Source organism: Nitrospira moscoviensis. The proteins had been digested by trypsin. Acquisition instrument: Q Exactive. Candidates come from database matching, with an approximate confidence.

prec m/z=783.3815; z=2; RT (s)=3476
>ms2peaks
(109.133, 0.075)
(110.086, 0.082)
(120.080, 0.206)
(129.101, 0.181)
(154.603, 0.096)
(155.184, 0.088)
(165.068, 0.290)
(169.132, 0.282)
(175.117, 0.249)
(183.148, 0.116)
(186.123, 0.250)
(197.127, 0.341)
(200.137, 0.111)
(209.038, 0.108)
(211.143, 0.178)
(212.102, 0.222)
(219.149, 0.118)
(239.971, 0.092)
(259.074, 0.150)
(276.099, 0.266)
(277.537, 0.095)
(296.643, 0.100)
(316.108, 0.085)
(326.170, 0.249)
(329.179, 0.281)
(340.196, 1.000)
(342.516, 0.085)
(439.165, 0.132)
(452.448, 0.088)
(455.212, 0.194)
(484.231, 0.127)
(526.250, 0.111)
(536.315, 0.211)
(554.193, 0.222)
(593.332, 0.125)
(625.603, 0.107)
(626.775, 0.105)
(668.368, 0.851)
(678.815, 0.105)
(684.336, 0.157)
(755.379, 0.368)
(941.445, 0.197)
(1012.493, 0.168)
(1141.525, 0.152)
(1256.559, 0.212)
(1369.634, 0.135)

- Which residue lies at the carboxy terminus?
  The residue is arginine (R).

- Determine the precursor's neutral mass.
  Neutral mass: 1564.748 Da; formula: (m/z − 1.00728) × 2.

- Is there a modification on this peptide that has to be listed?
  Negative.

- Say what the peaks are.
  175.117 → y1 +R
484.231 → y4 +GHD
684.336 → y6 +TV
755.379 → y7 +A
941.445 → y8 +W
1012.493 → y9 +A
1141.525 → y10 +E
1256.559 → y11 +D
1369.634 → y12 +L
197.127 → b2 +VP
169.132 → a2
326.170 → int. PLD
329.179 → int. ATVG
455.212 → int. PLDE
526.250 → int. PLDEA

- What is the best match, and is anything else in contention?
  {"VPLDEAWATVGHDR": "very high"}

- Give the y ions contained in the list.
  y1, y4, y6, y7, y8, y9, y10, y11 and y12.

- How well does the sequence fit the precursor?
  The calculated m/z is 783.3890, so the error is -9.5 ppm.